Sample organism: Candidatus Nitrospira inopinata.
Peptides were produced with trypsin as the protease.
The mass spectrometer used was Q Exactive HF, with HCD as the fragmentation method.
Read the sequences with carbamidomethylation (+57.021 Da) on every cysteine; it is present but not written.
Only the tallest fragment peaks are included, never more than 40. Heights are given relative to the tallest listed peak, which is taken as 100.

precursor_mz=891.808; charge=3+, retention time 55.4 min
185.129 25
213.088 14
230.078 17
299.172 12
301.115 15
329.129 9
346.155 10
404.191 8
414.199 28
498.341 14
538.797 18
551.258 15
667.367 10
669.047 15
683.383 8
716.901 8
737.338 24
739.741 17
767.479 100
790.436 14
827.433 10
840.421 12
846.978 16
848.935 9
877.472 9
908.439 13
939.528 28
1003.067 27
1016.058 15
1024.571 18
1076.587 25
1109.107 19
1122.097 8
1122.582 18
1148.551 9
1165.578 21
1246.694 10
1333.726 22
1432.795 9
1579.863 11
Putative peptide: LANDPDPSK[+43.0058]LFVSGIHGDPATPLLR
How sure: 0.90
Next best: none
Matched intensity: 63%
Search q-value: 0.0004
Taxon: Candidatus Nitrospira
Order taken from the database: L1-A2, P5-D6, P7-K9, G14-I15, G17-D18, P19-T21, P22-R25
Matched peaks: 498.341 y(4); 767.479 y(7); 939.528 y(9); 1076.587 y(10); 538.797 y(10)++; 1246.694 y(12); 1333.726 y(13); 667.367 y(13)++; 1432.795 y(14); 716.901 y(14)++; 1579.863 y(15); 790.436 y(15)++; 846.978 y(16)++; 1024.571 y(19)++; 185.129 b(2); 299.172 b(3); 414.199 b(4); 1016.058 y(19)-NH3++; 1122.097 y(21)-NH3++; 213.088 internal-DP; 230.078 internal-ND; 301.115 internal-AND